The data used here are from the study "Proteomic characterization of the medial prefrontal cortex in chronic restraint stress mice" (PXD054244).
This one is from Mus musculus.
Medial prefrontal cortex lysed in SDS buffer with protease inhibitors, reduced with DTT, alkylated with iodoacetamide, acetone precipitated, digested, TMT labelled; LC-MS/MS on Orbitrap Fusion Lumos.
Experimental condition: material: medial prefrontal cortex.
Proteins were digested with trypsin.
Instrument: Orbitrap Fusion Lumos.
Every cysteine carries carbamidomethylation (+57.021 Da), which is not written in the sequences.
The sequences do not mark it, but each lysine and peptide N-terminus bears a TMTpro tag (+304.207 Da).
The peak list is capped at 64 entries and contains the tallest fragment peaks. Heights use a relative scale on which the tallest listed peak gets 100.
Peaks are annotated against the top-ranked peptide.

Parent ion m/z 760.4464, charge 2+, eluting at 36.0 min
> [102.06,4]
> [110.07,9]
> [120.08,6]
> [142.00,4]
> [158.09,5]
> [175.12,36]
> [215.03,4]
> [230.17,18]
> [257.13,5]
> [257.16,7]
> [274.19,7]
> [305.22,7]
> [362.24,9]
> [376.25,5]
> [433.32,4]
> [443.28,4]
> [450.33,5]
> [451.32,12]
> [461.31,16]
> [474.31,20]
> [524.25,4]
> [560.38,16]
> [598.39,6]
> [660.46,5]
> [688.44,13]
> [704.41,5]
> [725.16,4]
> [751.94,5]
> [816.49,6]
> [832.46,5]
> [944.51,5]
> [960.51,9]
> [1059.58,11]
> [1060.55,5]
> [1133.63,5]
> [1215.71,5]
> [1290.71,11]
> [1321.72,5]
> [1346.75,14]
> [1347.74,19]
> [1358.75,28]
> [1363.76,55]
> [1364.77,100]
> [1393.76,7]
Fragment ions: 175.12 y1 | 274.19 y2 | 474.31 y4 | 704.41 y6 | 832.46 y7 | 960.51 y8 | 1059.58 y9 | 362.24 b1 | 461.31 b2 | 560.38 b3 | 688.44 b4 | 816.49 b5 | 1133.63 b8 | 158.09 y1-NH3 | 257.16 y2-NH3 | 433.32 a2 | 751.94 precursor-NH3++ | 102.06 Imm-E | 305.22 tag ion
Proposed sequence: GVVQQTESLVR (high, 99%)
Elemental formula: C59[13C]7H115N17[15N]2O21 | Monoisotopic mass: 1518.8690 Da | Precursor error: +6.0 ppm | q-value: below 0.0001 | Precursor neutral mass: 1518.878 Da